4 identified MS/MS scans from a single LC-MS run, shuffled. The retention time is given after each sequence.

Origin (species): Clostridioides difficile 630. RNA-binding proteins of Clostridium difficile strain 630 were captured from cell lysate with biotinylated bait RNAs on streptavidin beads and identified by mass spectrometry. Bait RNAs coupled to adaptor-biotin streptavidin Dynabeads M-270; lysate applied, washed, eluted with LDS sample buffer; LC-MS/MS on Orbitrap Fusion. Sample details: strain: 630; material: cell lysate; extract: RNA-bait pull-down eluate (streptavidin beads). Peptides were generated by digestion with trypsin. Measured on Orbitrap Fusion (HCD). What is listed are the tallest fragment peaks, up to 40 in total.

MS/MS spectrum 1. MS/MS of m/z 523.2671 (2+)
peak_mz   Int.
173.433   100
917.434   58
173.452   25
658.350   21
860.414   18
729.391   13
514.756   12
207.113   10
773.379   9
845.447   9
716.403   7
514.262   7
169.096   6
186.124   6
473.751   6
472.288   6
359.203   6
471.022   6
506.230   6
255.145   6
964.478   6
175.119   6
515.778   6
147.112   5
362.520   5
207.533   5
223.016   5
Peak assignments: y1 = 175.119; y3 = 359.203; y4 = 472.288; y6 = 658.350; y7 = 773.379; y8 = 860.414; y9 = 917.434; b2 = 186.124; b2-NH3 = 169.096; b3-H2O = 255.145; precursor-H2O 2+ = 514.262; precursor-NH3 2+ = 514.756
Match: KGSDGEISPR [near certain]
Elution time: 15.4 minutes

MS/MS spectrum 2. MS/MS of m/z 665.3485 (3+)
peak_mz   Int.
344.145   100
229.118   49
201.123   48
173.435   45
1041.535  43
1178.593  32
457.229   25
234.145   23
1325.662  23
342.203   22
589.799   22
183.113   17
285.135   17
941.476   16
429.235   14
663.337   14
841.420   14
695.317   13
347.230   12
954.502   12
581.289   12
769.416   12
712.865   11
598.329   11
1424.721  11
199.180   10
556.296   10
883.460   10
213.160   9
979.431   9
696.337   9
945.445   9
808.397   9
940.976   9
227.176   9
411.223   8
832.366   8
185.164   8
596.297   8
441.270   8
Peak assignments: y2 = 234.145; y3 = 347.230; y5 = 598.329; y7 = 841.420; y8 = 954.502; y9 = 1041.535; y10 = 1178.593; y10 2+ = 589.799; y11 = 1325.662; y11 2+ = 663.337; y12 = 1424.721; y12 2+ = 712.865; y13 2+ = 769.416; y15 2+ = 883.460; y16 2+ = 940.976; b2 = 229.118; b3 = 344.145; b4 = 457.229; y10-NH3 2+ = 581.289; a2 = 201.123; a4 = 429.235; int. IV-CO = 185.164; int. II-CO = 199.180; int. IV = 213.160; int. II = 227.176; int. FH = 285.135; int. DII = 342.203; int. DIIV = 441.270; y16 2+ isotope = 941.476
Match: IDDIIVFHSLNENHISK [near certain]
Elution time: 28.8 minutes

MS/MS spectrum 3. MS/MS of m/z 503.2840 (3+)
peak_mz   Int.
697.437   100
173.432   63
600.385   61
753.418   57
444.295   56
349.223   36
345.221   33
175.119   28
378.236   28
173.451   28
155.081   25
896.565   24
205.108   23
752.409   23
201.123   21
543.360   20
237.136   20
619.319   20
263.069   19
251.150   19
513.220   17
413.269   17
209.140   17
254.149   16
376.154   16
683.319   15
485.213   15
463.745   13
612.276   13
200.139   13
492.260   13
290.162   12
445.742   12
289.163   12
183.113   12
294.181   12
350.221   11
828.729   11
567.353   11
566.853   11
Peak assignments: y1 = 175.119; y3 = 345.221; y4 = 444.295; y5 = 543.360; y6 = 600.385; y7 = 697.437; y7 2+ = 349.223; y8 2+ = 413.269; y9 = 896.565; y11 2+ = 566.853; y11 3+ = 378.236; b2 = 263.069; b3 = 376.154; b4 = 513.220; b5 = 612.276; b6 = 683.319; b6-CH4SO = 619.319; int. PG = 155.081; int. AK = 200.139; int. HV-CO = 209.140; int. HV = 237.136; int. LH = 251.150; int. PGV = 254.149; int. LHV = 350.221; y11 2+ isotope = 567.353
Match: M(ox)DLHVAKPGVVIGR [near certain]
Elution time: 22.9 minutes

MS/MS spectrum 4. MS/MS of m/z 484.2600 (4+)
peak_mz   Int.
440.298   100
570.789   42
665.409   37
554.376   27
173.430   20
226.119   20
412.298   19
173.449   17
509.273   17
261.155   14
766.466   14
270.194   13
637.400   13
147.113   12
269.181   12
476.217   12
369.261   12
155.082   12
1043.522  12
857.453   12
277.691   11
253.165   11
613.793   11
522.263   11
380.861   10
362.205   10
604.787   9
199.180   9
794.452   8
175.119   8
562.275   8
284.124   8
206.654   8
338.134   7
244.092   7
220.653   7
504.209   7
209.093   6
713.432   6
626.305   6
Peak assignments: y1 = 147.113; y2 = 261.155; y3 = 362.205; y4 = 509.273; y7 = 857.453; y9 = 1043.522; y9 2+ = 522.263; y10 2+ = 570.789; y10 3+ = 380.861; b2 = 270.194; b3 = 369.261; b4 = 440.298; b4 2+ = 220.653; b5 2+ = 269.181; b6 = 665.409; b7 = 794.452; y10-NH3 2+ = 562.275; y11-H2O 2+ = 626.305; b2-NH3 = 253.165; int. PG = 155.082; int. PQ = 226.119; int. GEG = 244.092; int. EPG = 284.124; int. PGEGY = 504.209
Match: IRVAPQEPGEGYKFTNK [near certain]
Elution time: 22.3 minutes